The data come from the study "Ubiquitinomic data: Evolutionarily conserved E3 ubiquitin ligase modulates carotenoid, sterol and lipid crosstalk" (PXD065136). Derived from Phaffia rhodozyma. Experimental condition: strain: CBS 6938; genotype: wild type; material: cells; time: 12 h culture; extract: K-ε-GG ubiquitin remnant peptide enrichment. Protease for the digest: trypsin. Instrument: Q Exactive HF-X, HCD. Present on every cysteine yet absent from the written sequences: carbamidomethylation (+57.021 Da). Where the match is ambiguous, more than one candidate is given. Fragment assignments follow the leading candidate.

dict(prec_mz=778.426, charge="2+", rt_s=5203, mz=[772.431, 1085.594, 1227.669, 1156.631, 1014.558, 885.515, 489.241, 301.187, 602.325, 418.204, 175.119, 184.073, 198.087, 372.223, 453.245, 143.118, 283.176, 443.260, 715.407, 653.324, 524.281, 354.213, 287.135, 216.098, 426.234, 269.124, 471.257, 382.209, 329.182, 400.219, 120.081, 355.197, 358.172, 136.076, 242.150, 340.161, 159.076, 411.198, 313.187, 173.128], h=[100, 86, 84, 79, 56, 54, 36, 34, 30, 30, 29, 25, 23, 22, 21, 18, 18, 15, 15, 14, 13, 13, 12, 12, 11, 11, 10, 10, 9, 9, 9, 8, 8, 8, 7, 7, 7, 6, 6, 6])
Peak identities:
| m/z | ion |
|---|---|
| 175.119 | y1 |
| 418.204 | y4 |
| 489.241 | y5 |
| 602.325 | y6 |
| 715.407 | y7 |
| 772.431 | y8 |
| 885.515 | y9 |
| 443.260 | y9 2+ |
| 1014.558 | y10 |
| 1085.594 | y11 |
| 1156.631 | y12 |
| 1227.669 | y13 |
| 159.076 | b2 |
| 216.098 | b3 |
| 329.182 | b4 |
| 400.219 | b5 |
| 471.257 | b6 |
| 198.087 | b3-H2O |
| 382.209 | b5-H2O |
| 453.245 | b6-H2O |
| 524.281 | b7-H2O |
| 653.324 | b8-H2O |
| 301.187 | a4 |
| 372.223 | a5 |
| 242.150 | internal GIA |
| 313.187 | internal GIAA |
Call: GTGIAAAELGLLAGADR
Estimated probability: 99%
Modifications: none; Elemental formula: C66H114N20O23; Bond coverage: 13 of 16; Protein match: 2-isopropylmalate synthase (A0A0F7SIS5); Protein positions: 285-301; Order taken from the database: G1-T2, G14-D16